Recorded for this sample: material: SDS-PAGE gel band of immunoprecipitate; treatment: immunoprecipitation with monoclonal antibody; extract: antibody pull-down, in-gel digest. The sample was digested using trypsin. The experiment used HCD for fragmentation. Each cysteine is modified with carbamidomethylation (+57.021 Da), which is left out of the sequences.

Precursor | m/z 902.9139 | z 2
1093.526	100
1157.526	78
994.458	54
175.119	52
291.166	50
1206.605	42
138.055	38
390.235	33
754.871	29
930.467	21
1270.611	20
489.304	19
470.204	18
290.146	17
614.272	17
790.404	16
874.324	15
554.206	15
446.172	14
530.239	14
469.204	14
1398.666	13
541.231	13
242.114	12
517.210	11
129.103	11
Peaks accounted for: 175.119 -> y1+ +R; 290.146 -> y2+ +D; 790.404 -> y7+; 994.458 -> y9+ +GM(+15.99); 1157.526 -> y10+ +Y; 1270.611 -> y11+ +I; 1398.666 -> y13+ +GA; 930.467 -> y9-CH4SO+; 1093.526 -> y10-CH4SO+; 1206.605 -> y11-CH4SO+; 242.114 -> b3-H2O+; 446.172 -> b5-H2O+; 517.210 -> b6-H2O+
Proposed peptide: TTGM(+15.99)GAIYGM(+15.99)AQTTVDR
How sure: 0.90
Also possible: none close
Mods: oxidation on M4 and oxidation on M10
Mass error: +0.1 ppm
Intensity explained: 61%
Bonds covered: 7 of 16
Taxon: Homo sapiens
Observed mass: 1803.813 Da
Order taken from the database: T1-M4, G5-A6, G9-M10, A11-V15